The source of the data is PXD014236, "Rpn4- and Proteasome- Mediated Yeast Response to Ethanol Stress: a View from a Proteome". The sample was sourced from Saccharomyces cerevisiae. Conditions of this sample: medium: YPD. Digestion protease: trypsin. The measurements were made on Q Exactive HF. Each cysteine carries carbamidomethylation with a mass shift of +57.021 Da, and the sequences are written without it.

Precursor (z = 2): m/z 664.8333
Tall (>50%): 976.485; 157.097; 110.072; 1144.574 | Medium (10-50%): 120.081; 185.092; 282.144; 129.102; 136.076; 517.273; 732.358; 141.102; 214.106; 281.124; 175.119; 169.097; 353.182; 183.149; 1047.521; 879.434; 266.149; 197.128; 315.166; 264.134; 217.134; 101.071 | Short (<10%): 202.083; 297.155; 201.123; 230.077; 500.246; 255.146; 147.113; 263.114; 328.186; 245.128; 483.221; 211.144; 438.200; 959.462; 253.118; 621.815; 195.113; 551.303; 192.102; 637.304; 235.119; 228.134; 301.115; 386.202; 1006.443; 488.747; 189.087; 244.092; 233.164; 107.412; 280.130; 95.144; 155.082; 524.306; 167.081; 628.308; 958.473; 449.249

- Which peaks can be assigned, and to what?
  175.119 (y1 +R) | 517.273 (y5) | 732.358 (y7 +SQ) | 879.434 (y8 +F) | 976.485 (y9 +P) | 488.747 (y9^2) | 1047.521 (y10 +A) | 1144.574 (y11 +P) | 185.092 (b2 +SP) | 282.144 (b3 +P) | 353.182 (b4 +A) | 500.246 (y5-17) | 628.308 (y6-17) | 958.473 (y9-18) | 959.462 (y9-17) | 167.081 (b2-18) | 264.134 (b3-18) | 157.097 (a2) | 141.102 (internal PA-28) | 169.097 (internal PA) | 189.087 (internal ST) | 195.113 (internal PP) | 217.134 (internal PF-28) | 245.128 (internal PF) | 266.149 (internal PPA) | 101.071 (immonium Q) | 120.081 (immonium F)

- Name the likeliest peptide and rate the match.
  SPPAPFSQPSTGR [confident]

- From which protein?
  Protein NRD1 (NRD1, P53617), residues 265 to 277.

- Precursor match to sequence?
  0.0 ppm, based on a calculated m/z of 664.8333.

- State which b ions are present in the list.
  b2, b3 and b4.

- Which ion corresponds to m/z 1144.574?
  That's y11 at m/z 1144.574, in other words the last 11 residues (PAPFSQPSTGR), charge 1+.